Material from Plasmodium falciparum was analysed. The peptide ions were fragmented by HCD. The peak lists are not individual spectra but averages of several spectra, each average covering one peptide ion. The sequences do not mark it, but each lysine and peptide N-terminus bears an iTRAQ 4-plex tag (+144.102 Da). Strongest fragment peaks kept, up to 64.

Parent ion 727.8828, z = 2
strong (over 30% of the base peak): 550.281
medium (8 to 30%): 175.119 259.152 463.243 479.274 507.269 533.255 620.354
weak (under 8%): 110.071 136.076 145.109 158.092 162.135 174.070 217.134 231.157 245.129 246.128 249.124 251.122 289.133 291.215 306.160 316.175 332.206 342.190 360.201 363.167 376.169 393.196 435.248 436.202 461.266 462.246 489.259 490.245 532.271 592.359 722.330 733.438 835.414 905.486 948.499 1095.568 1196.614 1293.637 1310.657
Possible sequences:
1) NTFILGDPFMR 99%
Elemental formula: C64[13C]3H103N16[15N]O17S | Intensity explained: 85% | Backbone bonds with an ion: 8 of 10 | Stretches of unproven order: G6-D7, P8-F9
Matched peaks: 145.11 (cleaved tag), 158.09 (y1-NH3+), 175.12 (y1+), 217.13 (PF-CO internal), 231.16 (a1+), 245.13 (PF internal), 246.13 (PF internal isotope), 249.12 (TF internal), 259.15 (b1+), 289.13 (y2-NH3+), 306.16 (y2+), 332.21 (a2+), 342.19 (b2-H2O+), 360.20 (b2+), 376.17 (PFM internal), 436.20 (y3-NH3+), 479.27 (a3+), 489.26 (b3-H2O+), 490.25 (b3-NH3+), 507.27 (b3+), 532.27 (y4-H2O+), 533.26 (y4-NH3+), 550.28 (y4+), 592.36 (a4+), 620.35 (b4+), 722.33 (y6+), 733.44 (b5+), 835.41 (y7+), 905.49 (b7+), 948.50 (y8+), 1095.57 (y9+), 1196.61 (y10+)